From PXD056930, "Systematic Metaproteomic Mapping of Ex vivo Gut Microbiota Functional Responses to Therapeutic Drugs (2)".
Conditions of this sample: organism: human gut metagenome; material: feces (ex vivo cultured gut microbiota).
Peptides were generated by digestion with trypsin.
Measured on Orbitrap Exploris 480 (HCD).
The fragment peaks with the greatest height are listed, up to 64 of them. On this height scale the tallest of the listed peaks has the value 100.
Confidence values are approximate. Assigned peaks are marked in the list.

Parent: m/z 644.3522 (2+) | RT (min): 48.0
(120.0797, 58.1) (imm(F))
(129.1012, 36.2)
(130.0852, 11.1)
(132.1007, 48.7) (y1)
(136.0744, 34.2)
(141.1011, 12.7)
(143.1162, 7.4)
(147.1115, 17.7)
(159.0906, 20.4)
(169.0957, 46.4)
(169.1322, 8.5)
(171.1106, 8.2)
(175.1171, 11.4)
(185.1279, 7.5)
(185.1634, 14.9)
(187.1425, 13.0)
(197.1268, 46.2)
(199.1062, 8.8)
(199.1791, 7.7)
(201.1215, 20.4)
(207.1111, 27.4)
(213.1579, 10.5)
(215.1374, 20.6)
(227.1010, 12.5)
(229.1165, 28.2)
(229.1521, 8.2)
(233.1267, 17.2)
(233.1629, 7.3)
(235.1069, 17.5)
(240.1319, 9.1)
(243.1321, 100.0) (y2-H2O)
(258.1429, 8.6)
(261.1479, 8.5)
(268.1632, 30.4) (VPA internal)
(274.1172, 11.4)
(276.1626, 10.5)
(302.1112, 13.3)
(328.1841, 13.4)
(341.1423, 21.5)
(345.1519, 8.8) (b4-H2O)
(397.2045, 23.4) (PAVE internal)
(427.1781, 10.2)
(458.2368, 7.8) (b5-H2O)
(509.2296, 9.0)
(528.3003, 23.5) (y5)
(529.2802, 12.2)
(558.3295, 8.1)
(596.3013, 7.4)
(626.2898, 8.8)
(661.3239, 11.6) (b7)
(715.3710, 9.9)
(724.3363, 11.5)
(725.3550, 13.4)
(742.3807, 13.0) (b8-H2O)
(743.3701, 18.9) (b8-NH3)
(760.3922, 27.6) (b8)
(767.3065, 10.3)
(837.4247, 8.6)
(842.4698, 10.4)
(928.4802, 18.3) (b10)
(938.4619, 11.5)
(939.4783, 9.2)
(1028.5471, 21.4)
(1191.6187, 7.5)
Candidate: FGGTLANVPAVEL
ID confidence: 90%
Modifications: none | Elemental formula: C59H94N14O18 | Share of listed intensity explained: 34% | Termini: one end was not made by the enzyme